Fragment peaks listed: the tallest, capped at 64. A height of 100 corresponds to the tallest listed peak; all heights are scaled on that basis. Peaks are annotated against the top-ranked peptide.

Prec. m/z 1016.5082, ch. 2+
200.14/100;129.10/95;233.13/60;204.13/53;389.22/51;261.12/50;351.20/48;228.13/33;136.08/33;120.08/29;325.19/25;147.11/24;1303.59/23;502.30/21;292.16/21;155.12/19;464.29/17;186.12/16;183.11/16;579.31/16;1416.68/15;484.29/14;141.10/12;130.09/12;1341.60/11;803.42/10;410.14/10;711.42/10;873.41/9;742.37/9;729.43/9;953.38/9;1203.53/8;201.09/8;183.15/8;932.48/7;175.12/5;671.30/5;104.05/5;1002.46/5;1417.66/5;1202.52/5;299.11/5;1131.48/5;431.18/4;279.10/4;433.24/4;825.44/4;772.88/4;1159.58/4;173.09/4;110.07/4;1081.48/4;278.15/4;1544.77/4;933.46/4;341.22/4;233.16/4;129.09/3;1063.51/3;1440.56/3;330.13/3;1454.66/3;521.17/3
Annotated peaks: 104.05 [imm(M)]; 120.08 [imm(F)]; 129.10 [y1-H2O]; 130.09 [y1-NH3]; 136.08 [imm(Y)]; 147.11 [y1]; 173.09 [int TA]; 186.12 [y2-H2O]; 200.14 [a2]; 201.09 [int AE]; 204.13 [y2]; 228.13 [b2]; 233.13 [int PY-CO]; 261.12 [int PY]; 279.10 [int YD]; 292.16 [int YK]; 325.19 [b3]; 330.13 [int AEE]; 351.20 [y3]; 389.22 [int PYK]; 410.14 [int MYD]; 431.18 [int TAEE]; 464.29 [y4]; 502.30 [int LPYK]; 579.31 [y5]; 711.42 [b6-H2O]; 729.43 [b6]; 742.37 [y6]; 772.88 [y13 2+]; 873.41 [y7]; 1002.46 [y8]; 1159.58 [b10]; 1303.59 [y11]; 1416.68 [y12]; 1544.77 [y13]
Candidates, best first:
* NLPYKITAEEMYDIFGK (99%)
Calculated monoisotopic mass: 2031.0023 Da
Mass error: -0.2 ppm
Explained intensity: 82%
Protein match: Splicing factor 3B subunit 6 (SF3B6, Q9Y3B4)
Organism: Homo sapiens
Precursor neutral mass: 2031.002 Da

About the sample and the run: Species of origin: Homo sapiens. Recorded for this sample: material: peripheral blood mononuclear cells; treatment: untreated control; extract: nuclear proteins; method: Q Exactive LC-MS/MS. The sample was digested using trypsin. Fragmented by HCD.